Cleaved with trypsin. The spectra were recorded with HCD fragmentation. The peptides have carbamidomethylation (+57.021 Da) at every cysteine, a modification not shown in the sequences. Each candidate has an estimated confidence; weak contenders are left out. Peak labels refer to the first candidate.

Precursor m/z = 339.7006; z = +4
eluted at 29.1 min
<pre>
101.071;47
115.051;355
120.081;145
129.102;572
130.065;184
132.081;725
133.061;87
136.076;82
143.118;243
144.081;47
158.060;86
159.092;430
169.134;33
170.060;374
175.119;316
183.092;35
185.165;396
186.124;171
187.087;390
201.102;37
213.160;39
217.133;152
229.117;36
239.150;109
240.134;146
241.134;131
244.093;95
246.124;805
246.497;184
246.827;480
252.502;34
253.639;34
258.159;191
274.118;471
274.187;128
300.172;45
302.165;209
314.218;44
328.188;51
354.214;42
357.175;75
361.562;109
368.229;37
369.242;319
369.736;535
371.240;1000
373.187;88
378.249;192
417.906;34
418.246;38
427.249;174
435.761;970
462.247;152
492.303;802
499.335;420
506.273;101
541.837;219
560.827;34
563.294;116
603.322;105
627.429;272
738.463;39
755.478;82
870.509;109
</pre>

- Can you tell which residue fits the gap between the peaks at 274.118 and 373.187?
  The difference is 99.069, which corresponds to valine (V), residue mass 99.068.

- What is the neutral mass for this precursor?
  The expression (m/z − 1.00728) × 4 evaluates to 1354.773 Da.

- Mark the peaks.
  175.119  y1
274.187  y2
371.240  y3
186.124  y3^2
499.335  y4
627.429  y5
314.218  y5^2
378.249  y6^2
252.502  y6^3
870.509  y7
435.761  y7^2
492.303  y8^2
541.837  y9^2
361.562  y9^3
274.118  b2
373.187  b3
354.214  y3-17
738.463  y6-17
369.736  y6-17^2
427.249  y7-17^2
246.124  a2
185.165  int VI-28
213.160  int VI
229.117  int ID
244.093  int DQ
328.188  int VID
357.175  int IDQ
101.071  immonium Q
159.092  immonium W

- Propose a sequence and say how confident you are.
  SWVIDQKKPVR
Conf.: 99%
Next best: none found